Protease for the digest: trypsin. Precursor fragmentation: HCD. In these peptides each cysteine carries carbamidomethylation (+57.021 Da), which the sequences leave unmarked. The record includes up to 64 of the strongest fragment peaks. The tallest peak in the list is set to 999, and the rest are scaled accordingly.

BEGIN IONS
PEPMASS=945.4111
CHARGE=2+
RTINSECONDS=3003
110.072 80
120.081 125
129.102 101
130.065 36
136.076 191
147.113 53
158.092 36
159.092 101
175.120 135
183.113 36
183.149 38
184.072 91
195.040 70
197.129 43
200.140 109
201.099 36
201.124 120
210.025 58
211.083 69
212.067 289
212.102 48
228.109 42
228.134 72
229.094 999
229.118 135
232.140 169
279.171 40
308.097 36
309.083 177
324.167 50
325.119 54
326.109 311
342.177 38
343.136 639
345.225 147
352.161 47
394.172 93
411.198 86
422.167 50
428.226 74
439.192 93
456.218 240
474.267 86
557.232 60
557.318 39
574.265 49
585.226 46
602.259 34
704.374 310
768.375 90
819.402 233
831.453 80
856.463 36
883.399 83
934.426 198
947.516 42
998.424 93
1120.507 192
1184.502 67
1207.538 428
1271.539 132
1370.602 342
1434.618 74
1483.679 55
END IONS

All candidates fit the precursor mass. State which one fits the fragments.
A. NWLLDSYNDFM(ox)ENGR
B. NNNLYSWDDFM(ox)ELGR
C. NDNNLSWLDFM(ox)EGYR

NNNLYSWDDFM(ox)ELGR, option B. Matched b and y ions stand at 2 for A, 12 for B and 1 for C.

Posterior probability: 99%
Fragment annotation: {"immonium F": 120.081, "immonium Y": 136.076, "y1-NH3": 158.092, "immonium W": 159.092, "y1": 175.120, "int NL-CO": 200.140, "a2": 201.099, "b2-H2O": 211.083, "b2-NH3": 212.067, "int NL": 228.134, "b2": 229.094, "y2": 232.140, "b3-NH3": 326.109, "int NNL": 342.177, "b3": 343.136, "y3": 345.225, "a4": 428.226, "b4-NH3": 439.192, "b4": 456.218, "y4": 474.267, "b5-NH3": 602.259, "y6-CH4SO": 704.374, "y6": 768.375, "y7-CH4SO": 819.402, "y7": 883.399, "y8-CH4SO": 934.426, "y8": 998.424, "y9-CH4SO": 1120.507, "y9": 1184.502, "y10-CH4SO": 1207.538, "y10": 1271.539, "y11-CH4SO": 1370.602, "y12-CH4SO": 1483.679}